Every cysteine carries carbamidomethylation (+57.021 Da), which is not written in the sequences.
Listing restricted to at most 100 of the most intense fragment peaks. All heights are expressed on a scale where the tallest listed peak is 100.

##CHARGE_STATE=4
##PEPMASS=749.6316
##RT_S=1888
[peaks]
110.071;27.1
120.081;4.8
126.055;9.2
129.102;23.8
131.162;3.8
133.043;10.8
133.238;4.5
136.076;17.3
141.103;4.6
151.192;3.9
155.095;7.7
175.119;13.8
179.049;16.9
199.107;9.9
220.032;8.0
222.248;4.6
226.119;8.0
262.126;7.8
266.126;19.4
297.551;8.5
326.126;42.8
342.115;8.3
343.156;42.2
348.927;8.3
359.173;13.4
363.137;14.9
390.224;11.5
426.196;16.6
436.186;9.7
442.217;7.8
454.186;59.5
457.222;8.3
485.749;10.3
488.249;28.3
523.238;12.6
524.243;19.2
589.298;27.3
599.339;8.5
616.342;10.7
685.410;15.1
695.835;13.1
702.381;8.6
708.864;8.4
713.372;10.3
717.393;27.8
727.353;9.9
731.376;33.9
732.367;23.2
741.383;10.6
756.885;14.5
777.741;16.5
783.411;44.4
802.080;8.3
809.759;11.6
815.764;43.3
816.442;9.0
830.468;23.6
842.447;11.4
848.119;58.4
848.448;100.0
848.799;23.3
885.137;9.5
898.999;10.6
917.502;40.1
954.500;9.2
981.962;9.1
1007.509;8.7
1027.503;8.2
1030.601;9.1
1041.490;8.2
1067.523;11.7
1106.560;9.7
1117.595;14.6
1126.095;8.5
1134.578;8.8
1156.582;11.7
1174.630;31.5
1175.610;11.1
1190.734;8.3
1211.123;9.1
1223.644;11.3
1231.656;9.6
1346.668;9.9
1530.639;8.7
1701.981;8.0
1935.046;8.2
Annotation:
  175.119 y1
  488.249 y4
  589.298 y5
  717.393 y6
  830.468 y7
  917.502 y8
  1030.601 y9
  1231.656 y11
  616.342 y11^2+
  1346.668 y12
  1126.095 y20^2+
  1174.630 y21^2+
  783.411 y21^3+
  815.764 y22^3+
  848.119 y23^3+
  326.126 b3
  454.186 b4
  954.500 y17-NH3^2+
  1117.595 y20-NH3^2+
  426.196 a4
  110.071 Imm-H
  848.448 y23^3+ 13C
Top hit: MGHQPPPPTQQHSIIDNSLSLKTPSER [high, 99%]
Elemental formula: C128H207N39O42S | Error: -0.3 ppm | Bonds covered: 14 of 26 | Observed mass: 2994.497 Da | Stretches of unproven order: M1-H3, P8-I15, N17-S18, P24-E26

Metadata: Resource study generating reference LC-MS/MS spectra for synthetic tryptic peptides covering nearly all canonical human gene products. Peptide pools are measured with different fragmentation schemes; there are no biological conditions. MS2 fragmentation method: HCD. Material: synthetic peptides.